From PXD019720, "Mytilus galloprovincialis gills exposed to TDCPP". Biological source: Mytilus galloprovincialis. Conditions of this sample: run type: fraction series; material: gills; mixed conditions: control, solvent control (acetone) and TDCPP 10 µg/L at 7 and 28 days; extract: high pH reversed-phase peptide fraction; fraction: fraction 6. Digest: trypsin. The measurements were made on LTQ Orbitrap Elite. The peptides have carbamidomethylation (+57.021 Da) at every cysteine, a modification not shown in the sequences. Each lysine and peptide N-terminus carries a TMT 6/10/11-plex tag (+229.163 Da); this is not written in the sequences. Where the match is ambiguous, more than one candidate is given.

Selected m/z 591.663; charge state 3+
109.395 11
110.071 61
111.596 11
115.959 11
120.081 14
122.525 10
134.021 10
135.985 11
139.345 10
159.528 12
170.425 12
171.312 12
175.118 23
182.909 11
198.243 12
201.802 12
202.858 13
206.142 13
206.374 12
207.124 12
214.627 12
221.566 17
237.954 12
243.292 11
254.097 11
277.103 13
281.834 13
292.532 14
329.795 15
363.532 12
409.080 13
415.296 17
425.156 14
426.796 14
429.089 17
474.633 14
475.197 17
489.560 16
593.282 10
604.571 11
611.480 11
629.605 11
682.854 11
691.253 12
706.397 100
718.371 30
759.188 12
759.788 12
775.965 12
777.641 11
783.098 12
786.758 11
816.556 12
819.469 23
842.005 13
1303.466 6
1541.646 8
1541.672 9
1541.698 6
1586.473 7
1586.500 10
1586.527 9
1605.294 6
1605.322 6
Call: TLFDIVHDVLTDR [90%]
Backbone bonds with an ion: 4 of 12; From protein: Uncharacterized protein (MGAL_10B074844, A0A8B6DVE6); Taxon: Mytilus galloprovincialis; Order not shown by the fragments: T1-D4, V6-H7, D8-D12
Peak assignments: 706.397 b4 | 110.071 immonium H | 718.371 y6 | 819.469 b5 | 175.118 y1 | 120.081 immonium F